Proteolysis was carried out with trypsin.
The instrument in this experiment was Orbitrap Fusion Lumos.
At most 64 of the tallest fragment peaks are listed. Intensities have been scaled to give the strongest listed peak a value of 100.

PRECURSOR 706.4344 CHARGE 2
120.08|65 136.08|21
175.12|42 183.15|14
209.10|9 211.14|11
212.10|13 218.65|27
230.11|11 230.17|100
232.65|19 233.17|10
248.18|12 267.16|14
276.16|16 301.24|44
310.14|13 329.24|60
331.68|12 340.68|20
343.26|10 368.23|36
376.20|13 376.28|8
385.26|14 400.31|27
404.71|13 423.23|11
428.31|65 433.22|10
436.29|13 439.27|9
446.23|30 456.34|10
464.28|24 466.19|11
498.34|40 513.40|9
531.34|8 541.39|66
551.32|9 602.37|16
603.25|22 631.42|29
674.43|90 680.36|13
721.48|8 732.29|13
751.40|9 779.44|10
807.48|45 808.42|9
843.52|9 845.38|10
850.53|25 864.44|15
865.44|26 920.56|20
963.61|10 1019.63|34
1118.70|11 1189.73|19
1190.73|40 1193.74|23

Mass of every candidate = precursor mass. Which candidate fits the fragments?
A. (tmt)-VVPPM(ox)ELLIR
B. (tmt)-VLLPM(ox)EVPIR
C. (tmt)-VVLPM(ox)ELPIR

Candidate C. Matched b and y ion counts: 3 for A, 3 for B and 6 for C.

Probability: 99%
Ions assigned:
y1: 175.12
cleaved tag: 230.17
a1: 301.24
b1: 329.24
y3-17: 368.23
y3: 385.26
a2: 400.31
b2: 428.31
y4: 498.34
a3: 513.40
b3: 541.39
parent-64^2: 674.43
b5-64: 721.48
y7-64: 807.48
b6-64: 850.53
y8-64: 920.56
b7-64: 963.61
y9-64: 1019.63